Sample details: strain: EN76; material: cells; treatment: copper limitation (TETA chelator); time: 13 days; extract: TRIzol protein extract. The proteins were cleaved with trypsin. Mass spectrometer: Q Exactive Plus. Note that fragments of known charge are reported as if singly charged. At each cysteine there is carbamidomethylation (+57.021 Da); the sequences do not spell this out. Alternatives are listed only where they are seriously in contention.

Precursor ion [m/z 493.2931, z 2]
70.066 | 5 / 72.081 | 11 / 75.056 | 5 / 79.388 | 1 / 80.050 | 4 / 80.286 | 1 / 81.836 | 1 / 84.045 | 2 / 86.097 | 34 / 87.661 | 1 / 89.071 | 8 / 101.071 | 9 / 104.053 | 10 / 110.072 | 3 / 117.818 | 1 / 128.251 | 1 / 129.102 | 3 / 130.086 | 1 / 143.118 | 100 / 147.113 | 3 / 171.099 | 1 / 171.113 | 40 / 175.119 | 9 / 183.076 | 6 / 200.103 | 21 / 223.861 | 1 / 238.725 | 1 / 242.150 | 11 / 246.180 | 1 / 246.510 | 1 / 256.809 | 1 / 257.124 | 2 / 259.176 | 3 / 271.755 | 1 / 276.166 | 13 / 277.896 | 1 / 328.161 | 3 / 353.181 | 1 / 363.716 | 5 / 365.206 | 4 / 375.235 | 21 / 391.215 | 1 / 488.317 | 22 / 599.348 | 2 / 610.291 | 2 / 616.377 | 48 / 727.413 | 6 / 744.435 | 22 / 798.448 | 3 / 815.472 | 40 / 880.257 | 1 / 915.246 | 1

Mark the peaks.
a2	143.118
y5	616.377
b2	171.113
y7	815.472
immonium L/I	86.097
y6	744.435
y4	488.317
y3	375.235
int. AQ	200.103
y2	276.166
immonium V	72.081
b3	242.150
y1	175.119
immonium Q	101.071
y6-NH3	727.413
y6-H2O++	363.716
int. AQQ	328.161
y7-NH3	798.448
int. QQ	257.124
immonium Q-NH3	84.045
y5-NH3	599.348
b4-NH3	353.181

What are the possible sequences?
GIAQQLVTR
Confidence: confident
Could also be: n/a

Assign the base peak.
m/z 143.118 is identified as a2, representing the first 2 residues (GI), charge 1+, minus CO.

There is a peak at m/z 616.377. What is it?
m/z 616.377 is y5: the last 5 residues (QLVTR), charge 1+.